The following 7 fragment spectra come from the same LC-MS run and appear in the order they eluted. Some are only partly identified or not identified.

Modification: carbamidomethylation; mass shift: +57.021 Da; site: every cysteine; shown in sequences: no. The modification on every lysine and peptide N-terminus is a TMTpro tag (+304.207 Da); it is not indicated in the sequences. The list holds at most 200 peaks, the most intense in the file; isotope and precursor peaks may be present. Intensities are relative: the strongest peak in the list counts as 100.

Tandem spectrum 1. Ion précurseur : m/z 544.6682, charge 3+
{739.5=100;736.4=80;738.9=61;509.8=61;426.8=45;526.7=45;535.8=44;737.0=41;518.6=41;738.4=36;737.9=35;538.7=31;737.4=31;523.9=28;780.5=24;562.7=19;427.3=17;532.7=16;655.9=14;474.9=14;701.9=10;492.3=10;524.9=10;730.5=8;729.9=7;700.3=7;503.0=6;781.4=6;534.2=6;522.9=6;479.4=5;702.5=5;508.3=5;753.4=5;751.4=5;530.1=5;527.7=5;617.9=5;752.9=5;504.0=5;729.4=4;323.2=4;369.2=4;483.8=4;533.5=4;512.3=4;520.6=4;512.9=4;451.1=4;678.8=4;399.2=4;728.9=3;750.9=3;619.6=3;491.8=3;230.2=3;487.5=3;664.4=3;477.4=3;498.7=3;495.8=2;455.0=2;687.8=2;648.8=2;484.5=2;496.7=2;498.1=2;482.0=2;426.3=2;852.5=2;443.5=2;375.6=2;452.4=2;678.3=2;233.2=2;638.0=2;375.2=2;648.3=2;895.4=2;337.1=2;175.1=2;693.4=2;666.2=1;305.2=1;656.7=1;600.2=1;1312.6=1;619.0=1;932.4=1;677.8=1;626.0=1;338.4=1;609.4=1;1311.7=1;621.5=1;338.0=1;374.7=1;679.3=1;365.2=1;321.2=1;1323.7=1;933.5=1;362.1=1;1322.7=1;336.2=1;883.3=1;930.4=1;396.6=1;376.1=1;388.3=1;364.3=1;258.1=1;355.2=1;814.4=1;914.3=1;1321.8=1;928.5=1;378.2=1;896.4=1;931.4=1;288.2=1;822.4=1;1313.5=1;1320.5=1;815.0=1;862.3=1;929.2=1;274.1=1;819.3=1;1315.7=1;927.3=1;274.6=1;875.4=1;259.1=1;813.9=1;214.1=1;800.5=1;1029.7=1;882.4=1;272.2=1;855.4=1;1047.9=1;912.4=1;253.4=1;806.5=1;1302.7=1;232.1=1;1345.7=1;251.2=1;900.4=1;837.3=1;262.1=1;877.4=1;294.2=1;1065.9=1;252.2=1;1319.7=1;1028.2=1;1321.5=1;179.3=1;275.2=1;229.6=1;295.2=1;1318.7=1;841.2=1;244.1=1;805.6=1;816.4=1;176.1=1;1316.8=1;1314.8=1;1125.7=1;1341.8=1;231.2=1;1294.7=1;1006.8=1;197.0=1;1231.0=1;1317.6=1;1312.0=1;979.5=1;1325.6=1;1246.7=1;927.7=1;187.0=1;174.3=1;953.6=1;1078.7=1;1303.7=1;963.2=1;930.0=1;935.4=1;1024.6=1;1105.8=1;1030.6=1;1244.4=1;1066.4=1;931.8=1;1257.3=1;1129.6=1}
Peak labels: 508.3: y2 +GK; 780.5: y6; 369.2: b1^2 +K; 426.8: b2^2 +D; 483.8: b4^2 +GG; 512.3: b5^2 +G; 562.7: b6^2 +T; 474.9: b4-H2O^2; 538.7: p-H2O^3; 781.4: y6+i
Peptide: KDGGGTGK - probable
Mods: only the fixed ones
Precursor error: +0.2 ppm
Cleavages seen: 5 of 7
Species: Streptomyces formicae
Measured neutral mass: 1630.983 Da
Residues the ladder does not order: G7-K8

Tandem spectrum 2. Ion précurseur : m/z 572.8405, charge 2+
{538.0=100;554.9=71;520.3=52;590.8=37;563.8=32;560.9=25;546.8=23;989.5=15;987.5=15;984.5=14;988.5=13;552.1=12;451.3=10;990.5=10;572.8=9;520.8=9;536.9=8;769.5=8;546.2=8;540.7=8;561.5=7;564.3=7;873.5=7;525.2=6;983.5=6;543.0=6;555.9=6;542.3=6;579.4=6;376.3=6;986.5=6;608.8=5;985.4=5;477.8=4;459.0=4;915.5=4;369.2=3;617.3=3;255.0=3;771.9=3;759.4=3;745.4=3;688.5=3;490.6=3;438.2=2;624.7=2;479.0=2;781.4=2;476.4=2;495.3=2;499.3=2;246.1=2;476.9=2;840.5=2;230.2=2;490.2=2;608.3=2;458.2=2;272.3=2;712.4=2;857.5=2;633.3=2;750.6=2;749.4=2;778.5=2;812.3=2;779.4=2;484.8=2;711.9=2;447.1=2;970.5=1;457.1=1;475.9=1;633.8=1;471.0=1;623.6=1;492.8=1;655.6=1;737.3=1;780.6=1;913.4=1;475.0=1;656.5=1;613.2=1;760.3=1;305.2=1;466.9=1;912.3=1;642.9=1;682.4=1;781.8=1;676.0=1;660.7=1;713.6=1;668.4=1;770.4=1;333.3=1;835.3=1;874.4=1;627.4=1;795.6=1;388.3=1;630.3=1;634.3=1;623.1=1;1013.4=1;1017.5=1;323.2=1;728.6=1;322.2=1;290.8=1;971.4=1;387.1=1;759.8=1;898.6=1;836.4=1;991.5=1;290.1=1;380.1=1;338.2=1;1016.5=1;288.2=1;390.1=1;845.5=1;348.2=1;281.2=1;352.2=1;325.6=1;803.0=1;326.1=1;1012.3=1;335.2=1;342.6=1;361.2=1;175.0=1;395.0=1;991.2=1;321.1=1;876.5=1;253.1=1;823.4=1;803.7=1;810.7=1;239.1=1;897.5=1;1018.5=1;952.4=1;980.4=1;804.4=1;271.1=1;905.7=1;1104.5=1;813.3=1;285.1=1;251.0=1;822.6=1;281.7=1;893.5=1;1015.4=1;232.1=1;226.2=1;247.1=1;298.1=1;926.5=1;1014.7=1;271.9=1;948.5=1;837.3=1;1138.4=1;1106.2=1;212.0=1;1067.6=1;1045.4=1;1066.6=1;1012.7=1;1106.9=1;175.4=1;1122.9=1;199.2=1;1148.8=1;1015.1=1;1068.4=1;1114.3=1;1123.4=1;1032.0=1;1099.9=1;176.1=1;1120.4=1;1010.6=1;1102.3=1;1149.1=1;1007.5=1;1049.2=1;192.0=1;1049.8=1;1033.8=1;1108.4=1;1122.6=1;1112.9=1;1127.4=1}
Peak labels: 769.5: y8; 376.3: b1 +A; 617.3: b4 +GAI; 688.5: b5 +A; 759.4: b6 +A; 873.5: b7 +N; 255.0: y2-NH3; 369.2: y3-NH3; 476.4: a3; 563.8: p-H2O^2; 770.4: y8+i; 874.4: b7+i
Peptide: AGAIAANPR - favoured
Measured neutral mass: 1143.666 Da

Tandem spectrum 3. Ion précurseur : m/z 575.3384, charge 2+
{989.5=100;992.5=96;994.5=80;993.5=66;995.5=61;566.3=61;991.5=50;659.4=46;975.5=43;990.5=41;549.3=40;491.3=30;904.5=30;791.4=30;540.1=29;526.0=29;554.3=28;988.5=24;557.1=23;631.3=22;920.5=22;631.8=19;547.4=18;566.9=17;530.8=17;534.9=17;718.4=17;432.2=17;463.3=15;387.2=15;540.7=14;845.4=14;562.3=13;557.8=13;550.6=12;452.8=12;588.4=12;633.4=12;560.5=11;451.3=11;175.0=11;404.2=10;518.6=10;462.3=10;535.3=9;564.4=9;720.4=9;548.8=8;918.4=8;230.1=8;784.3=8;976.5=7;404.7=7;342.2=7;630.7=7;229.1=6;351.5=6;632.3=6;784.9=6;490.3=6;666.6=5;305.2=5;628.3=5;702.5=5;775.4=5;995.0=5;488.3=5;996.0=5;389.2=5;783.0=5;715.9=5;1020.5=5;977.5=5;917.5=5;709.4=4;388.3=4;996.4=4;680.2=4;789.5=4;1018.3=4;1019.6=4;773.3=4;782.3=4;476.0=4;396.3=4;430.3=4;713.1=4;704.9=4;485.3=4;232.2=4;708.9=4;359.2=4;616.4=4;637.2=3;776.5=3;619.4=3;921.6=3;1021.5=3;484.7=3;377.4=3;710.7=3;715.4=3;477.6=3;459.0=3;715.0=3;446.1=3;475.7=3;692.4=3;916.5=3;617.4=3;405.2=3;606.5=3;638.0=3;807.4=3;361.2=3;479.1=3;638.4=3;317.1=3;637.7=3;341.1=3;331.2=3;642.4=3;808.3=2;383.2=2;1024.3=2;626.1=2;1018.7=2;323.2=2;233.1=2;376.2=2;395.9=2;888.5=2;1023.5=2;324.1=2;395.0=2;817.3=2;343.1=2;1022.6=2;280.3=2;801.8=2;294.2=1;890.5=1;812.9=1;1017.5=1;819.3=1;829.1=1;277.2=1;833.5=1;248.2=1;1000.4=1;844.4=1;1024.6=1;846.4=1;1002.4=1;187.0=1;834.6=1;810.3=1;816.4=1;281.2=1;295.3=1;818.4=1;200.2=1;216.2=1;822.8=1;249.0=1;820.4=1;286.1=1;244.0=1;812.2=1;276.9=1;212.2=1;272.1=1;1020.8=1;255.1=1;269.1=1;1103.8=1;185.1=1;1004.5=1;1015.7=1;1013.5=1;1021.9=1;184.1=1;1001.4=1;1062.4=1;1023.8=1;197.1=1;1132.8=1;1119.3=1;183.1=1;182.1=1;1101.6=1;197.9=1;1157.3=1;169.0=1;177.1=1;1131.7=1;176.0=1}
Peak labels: 175.0: y1 +R; 359.2: y3 +LA; 430.3: y4 +A; 588.4: y6 +AS; 659.4: y7 +A; 491.3: b1 +W; 562.3: b2 +A; 633.4: b3 +A; 720.4: b4 +S; 791.4: b5 +A; 904.5: b6 +L; 975.5: b7 +A; 229.1: y2-NH3; 342.2: y3-NH3; 642.4: y7-NH3; 702.5: b4-H2O; 463.3: a1; 566.3: p-H2O^2; 976.5: b7+i
Peptide: WAASALAR - probable
Mods: only the fixed ones
Precursor error: -0.4 ppm
Cleavages seen: 7 of 7
Species: Streptomyces formicae
Measured neutral mass: 1148.662 Da
Residues the ladder does not order: none

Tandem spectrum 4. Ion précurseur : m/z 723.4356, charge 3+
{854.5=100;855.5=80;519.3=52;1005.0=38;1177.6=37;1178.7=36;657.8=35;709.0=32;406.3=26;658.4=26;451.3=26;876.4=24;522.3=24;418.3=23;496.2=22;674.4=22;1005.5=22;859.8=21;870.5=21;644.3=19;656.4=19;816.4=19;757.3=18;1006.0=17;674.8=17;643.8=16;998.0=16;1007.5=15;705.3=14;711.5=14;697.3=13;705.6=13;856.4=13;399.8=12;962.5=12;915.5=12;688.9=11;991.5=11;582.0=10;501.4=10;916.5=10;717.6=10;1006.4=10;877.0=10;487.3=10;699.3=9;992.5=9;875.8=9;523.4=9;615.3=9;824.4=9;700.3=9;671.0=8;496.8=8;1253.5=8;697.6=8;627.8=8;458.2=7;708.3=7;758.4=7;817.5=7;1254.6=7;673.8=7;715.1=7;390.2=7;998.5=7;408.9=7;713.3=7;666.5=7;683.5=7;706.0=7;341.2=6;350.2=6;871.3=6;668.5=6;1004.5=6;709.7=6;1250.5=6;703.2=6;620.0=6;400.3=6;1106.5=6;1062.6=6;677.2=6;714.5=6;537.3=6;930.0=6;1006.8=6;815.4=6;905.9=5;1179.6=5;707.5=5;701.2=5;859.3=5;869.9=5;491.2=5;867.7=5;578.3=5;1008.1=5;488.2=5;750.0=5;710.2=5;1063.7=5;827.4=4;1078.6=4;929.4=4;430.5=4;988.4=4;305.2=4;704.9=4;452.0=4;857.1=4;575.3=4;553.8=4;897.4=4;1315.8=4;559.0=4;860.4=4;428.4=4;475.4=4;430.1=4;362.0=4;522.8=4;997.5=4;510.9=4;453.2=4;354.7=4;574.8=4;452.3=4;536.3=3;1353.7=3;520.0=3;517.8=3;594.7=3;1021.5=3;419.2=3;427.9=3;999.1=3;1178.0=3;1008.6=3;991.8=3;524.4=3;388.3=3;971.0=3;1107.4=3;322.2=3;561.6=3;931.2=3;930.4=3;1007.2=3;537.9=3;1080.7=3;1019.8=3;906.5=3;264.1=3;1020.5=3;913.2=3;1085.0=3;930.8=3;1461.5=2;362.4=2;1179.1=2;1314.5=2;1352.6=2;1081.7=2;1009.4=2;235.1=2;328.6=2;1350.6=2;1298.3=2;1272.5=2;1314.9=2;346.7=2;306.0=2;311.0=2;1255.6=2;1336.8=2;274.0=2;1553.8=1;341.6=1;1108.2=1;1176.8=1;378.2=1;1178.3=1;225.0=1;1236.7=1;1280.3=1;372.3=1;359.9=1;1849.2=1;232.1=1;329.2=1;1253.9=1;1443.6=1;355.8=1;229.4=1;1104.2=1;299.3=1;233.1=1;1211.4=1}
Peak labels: none
Peptide: unidentified
Measured neutral mass: 2167.285 Da

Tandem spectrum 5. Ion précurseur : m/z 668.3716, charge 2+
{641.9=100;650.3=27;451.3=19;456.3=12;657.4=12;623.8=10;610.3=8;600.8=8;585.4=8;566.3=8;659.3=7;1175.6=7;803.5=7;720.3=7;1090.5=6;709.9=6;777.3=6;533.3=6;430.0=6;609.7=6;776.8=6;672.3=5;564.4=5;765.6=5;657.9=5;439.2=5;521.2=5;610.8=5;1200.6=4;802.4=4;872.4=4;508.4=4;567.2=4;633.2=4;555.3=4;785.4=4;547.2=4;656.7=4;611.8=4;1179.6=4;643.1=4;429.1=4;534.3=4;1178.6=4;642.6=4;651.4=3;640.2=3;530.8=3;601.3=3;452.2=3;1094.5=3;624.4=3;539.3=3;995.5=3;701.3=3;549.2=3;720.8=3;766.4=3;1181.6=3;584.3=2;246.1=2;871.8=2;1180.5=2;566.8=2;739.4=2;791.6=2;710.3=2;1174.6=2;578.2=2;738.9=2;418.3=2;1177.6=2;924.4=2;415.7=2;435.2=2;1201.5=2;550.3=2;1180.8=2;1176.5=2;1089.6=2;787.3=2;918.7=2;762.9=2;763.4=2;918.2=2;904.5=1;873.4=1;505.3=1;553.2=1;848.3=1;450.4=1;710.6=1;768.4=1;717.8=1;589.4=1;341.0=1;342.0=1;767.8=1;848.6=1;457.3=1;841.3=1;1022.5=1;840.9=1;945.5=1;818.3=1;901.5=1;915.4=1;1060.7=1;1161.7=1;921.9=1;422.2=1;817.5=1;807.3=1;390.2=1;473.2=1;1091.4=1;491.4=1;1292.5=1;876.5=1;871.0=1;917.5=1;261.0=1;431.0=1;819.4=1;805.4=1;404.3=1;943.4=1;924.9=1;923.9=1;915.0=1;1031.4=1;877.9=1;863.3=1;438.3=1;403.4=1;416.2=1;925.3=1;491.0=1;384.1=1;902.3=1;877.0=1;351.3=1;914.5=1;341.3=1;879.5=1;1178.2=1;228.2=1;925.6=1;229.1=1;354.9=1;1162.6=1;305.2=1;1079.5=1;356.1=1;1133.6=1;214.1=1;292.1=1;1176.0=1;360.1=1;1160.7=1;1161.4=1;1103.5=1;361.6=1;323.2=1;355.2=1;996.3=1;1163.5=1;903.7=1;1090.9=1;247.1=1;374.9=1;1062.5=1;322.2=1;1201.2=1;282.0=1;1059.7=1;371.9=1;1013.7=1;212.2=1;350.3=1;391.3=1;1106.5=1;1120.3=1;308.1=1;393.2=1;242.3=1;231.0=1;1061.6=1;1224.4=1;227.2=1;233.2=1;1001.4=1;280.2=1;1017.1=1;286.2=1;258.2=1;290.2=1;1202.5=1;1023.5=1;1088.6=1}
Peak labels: 803.5: y6; 533.3: b2 +ID; 777.3: b4 +M(ox)P; 785.4: y6-H2O
Peptide: IDM(ox)PERVR - outside chance
Measured neutral mass: 1334.729 Da

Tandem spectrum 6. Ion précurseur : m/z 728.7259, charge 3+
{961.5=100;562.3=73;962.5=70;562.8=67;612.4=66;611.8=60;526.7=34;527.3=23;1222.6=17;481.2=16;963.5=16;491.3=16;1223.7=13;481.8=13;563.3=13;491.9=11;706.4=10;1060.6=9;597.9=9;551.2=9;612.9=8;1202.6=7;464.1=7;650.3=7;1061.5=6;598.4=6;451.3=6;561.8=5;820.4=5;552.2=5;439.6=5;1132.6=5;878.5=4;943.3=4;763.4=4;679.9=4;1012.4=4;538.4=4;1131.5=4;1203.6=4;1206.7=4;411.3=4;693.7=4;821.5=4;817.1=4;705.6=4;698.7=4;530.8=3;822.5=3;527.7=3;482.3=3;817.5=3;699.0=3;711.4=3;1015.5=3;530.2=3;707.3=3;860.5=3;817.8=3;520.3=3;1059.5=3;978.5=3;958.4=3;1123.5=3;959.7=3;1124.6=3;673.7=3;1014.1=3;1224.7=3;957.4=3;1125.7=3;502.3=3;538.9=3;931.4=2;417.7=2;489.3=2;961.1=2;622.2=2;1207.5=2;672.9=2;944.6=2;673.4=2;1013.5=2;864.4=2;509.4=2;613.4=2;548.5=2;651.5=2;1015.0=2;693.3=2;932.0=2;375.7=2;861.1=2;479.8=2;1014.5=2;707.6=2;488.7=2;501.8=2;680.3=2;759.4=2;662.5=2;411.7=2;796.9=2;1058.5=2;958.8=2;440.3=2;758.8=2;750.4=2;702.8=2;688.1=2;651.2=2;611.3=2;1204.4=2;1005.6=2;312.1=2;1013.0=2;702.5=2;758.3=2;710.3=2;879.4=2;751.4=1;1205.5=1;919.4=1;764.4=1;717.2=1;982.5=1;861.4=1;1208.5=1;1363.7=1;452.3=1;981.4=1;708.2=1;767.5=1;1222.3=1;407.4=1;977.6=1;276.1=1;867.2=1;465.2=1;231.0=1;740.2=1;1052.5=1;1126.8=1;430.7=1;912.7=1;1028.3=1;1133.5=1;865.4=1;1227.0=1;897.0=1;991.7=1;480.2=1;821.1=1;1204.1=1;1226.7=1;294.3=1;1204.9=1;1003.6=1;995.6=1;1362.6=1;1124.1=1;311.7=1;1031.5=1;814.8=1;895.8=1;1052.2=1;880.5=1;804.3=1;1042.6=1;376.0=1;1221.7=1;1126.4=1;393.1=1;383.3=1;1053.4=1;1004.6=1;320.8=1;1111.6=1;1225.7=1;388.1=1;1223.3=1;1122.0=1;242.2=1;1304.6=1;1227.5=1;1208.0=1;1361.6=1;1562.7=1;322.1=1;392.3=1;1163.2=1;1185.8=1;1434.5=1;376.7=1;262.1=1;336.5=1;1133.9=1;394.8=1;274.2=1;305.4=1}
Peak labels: none
Peptide: unknown
Measured neutral mass: 2183.156 Da

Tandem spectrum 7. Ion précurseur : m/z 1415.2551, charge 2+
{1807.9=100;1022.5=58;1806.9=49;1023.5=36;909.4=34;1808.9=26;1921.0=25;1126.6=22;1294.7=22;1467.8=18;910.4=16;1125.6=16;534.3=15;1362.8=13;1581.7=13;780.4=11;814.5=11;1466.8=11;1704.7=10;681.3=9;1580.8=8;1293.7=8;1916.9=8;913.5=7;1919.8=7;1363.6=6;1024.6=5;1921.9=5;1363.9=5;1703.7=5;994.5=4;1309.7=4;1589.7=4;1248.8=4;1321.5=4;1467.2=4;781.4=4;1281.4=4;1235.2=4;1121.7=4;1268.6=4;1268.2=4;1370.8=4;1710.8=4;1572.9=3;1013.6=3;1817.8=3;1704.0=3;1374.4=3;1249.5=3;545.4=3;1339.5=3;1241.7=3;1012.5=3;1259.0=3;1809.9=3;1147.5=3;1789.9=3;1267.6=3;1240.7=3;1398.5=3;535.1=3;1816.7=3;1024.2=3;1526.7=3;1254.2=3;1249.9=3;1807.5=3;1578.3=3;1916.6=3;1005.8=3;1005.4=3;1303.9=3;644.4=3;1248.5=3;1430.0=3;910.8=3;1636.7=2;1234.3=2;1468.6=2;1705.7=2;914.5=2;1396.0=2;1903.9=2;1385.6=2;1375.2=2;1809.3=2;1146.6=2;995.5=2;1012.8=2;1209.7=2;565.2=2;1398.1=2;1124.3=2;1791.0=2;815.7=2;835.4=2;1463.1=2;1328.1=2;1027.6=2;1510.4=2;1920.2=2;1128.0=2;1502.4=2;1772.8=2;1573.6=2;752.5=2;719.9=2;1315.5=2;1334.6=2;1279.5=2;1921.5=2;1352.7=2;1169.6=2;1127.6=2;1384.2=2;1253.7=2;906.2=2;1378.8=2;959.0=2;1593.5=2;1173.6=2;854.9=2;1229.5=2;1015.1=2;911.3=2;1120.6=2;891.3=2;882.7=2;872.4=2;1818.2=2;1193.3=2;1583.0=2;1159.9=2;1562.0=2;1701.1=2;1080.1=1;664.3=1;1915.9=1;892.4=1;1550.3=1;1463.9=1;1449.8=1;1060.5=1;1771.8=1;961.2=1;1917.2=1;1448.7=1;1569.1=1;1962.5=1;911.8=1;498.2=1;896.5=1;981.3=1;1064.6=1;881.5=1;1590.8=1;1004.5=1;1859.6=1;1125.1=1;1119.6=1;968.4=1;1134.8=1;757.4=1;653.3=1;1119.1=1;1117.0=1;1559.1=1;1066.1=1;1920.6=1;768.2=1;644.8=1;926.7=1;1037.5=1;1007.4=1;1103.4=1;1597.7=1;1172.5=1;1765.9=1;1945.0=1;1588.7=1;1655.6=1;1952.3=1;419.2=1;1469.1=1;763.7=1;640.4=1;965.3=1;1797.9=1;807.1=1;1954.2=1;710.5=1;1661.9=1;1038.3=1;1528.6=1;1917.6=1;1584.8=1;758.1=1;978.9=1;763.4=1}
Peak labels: none
Peptide: unknown
Measured neutral mass: 2828.496 Da

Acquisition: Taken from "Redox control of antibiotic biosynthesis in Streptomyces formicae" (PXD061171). The analysed material came from Streptomyces formicae. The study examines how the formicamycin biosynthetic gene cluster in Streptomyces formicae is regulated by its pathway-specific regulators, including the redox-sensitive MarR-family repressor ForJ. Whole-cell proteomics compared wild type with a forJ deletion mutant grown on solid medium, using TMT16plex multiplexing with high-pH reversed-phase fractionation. Experimental condition: material: whole-cell biomass; medium: SFM agar; time: 5 days growth. Proteins were proteolysed with trypsin. The mass spectrometer used was Orbitrap Eclipse, with CID as the fragmentation method. MS2 resolution: low (0.5 m/z tolerance).